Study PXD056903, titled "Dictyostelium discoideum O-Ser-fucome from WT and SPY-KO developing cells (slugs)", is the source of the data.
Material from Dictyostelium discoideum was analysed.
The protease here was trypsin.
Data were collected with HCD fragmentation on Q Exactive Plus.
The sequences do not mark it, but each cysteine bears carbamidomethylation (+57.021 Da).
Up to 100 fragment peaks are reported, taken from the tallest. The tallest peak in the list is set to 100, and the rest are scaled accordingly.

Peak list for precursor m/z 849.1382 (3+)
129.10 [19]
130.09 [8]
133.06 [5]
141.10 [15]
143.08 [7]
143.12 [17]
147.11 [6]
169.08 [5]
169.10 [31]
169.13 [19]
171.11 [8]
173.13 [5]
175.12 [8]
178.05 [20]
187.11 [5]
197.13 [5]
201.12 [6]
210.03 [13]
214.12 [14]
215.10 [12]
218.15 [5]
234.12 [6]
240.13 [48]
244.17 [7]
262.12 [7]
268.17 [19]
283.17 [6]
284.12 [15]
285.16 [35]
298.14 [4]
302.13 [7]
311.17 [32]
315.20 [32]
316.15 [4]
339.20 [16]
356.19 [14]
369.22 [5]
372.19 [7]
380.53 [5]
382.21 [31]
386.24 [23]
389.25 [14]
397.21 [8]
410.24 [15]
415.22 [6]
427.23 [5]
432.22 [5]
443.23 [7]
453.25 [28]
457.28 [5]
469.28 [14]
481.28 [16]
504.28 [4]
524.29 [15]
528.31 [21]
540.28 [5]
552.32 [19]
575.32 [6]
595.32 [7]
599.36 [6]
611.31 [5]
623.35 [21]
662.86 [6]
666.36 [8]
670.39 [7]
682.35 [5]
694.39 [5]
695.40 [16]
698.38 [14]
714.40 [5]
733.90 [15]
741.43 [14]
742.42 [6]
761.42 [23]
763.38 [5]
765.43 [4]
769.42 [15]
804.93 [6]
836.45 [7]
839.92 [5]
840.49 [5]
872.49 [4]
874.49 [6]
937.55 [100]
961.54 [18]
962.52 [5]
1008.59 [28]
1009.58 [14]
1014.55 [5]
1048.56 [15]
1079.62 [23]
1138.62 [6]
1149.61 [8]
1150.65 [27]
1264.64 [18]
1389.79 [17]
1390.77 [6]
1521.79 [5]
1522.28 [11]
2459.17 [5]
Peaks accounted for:
- y1 +K, 147.11
- y2 +A, 218.15
- y3 +P, 315.20
- y4 +A, 386.24
- y5 +A, 457.28
- y7 +AA, 599.36
- y8 +A, 670.39
- y9 +A, 741.43
- y10 +V, 840.49
- y11 +P, 937.55
- y11(2+), 469.28
- y12 +A, 1008.59
- y13 +A, 1079.62
- y14 +A, 1150.65
- y17 +PAA, 1389.79
- y17(2+), 695.40
- b2 +VD, 215.10
- b3 +S, 302.13
- b4 +I, 415.22
- b5 +L, 528.31
- b7 +SV, 714.40
- b9 +SA, 872.49
- b11 +AA, 1014.55
- y1-18, 129.10
- y1-17, 130.09
- y2-17, 201.12
- y4-17, 369.22
- b3-18, 284.12
- b4-18, 397.21
- b13-18, 1138.62
- a2, 187.11
- int AAA, 214.12
- int AAP, 240.13
- int APV, 268.17
- int AAAA, 285.16
- int DSI-18, 298.14
- int AAAP, 311.17
- int DSI, 316.15
- int AAPV, 339.20
- int PAAAA, 382.21
- int PVAAA, 410.24
- int PAAAAA, 453.25
- int PVAAAA, 481.28
Candidates:
1. VDSILSVSAAAAAPAAAAAPVAAAAAAPAK (prob. 99%)
Calculated mass: 2544.3912 Da | Mass error: +0.6 ppm | Matched intensity: 57% | Backbone bonds with an ion: 21 of 29 | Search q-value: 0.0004 | Species: Dictyostelium discoideum | Measured neutral mass: 2544.393 Da